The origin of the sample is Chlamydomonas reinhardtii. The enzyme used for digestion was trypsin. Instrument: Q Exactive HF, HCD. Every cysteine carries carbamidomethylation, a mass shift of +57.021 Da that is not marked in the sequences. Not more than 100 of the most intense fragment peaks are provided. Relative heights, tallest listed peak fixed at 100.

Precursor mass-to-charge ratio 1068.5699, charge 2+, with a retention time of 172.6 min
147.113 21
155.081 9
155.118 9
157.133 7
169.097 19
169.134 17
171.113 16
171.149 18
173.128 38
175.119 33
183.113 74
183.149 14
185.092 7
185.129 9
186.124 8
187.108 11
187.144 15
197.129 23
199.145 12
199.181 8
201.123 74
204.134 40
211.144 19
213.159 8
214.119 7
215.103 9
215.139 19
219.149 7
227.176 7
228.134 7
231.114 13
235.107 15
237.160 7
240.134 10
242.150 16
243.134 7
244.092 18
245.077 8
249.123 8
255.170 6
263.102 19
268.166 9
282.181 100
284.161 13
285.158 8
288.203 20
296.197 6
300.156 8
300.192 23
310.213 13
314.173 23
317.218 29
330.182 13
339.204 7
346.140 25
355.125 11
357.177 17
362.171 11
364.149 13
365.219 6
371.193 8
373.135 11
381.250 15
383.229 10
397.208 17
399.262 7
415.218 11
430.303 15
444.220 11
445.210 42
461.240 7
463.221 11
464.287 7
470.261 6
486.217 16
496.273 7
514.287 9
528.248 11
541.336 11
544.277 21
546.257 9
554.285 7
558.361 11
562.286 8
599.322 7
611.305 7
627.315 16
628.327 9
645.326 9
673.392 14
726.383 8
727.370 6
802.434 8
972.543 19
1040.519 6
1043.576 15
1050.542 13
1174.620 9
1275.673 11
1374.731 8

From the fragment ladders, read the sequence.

The precursor m/z of 1068.5699 at charge 2+ translates to a neutral mass of 2135.125 Da.

y ladder from the C-terminus, baseline water + proton = 19.018:
y1 147.113: +128.095 = K
y2 204.134: +57.021 = G
y3 317.218: +113.084 = L/I
y4 430.303: +113.085 = L/I
y5 558.361: +128.058 = Q
y6 673.392: +115.031 = D
y7 802.434: +129.042 = E
y9 972.543: +170.109 = a gap, perhaps A + V, or G + L/I
y10 1043.576: +71.033 = A
y11 1174.620: +131.044 = M
y12 1275.673: +101.053 = T
y13 1374.731: +99.058 = V
Last y ion to MH+: 761.40 = residues not identified by this step

Take a proton (1.007) as the start and read the b series from the N-terminus:
b2 201.123: +200.116 = a gap, perhaps L/I + S, or T + V
b3 300.192: +99.069 = V
b4 399.262: +99.070 = V
b5 514.287: +115.025 = D

From b 514.287, y 1374.731 and the neutral mass: 248.12 = a gap, perhaps F + T

What the steps support is {200.116}VVD{248.12}VTMA{170.109}EDQLLGK; they leave the rest open. L is written for L/I.

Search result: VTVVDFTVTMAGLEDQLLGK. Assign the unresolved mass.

200.116: VT, 200.116 by calculation
248.12: FT, 248.116 by calculation
170.109: GL, 170.106 by calculation
Peptide mass: 2135.118 Da (calculated).

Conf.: 99%
Identified fragments: y1 = 147.113, a2 = 173.128, b2-H2O = 183.113, y2-H2O = 186.124, y2-NH3 = 187.108, b2 = 201.123, y2 = 204.134, AGL internal = 242.150, b3-H2O = 282.181, GLE internal = 300.156, b3 = 300.192, VVD internal = 314.173, y3 = 317.218, DFT-H2O internal = 346.140, EDQ-H2O internal = 355.125, DQL internal = 357.177, VDF internal = 362.171, DFT internal = 364.149, AGLE internal = 371.193, EDQ internal = 373.135, b4-H2O = 381.250, b4 = 399.262, TVVD internal = 415.218, y4 = 430.303, VVDF internal = 461.240, VDFT internal = 463.221, DQLL internal = 470.261, LEDQ internal = 486.217, b5-H2O = 496.273, b5 = 514.287, y5-NH3 = 541.336, y5 = 558.361, y6 = 673.392, y7 = 802.434, y9 = 972.543, y10 = 1043.576, y11 = 1174.620, y12 = 1275.673, y13 = 1374.731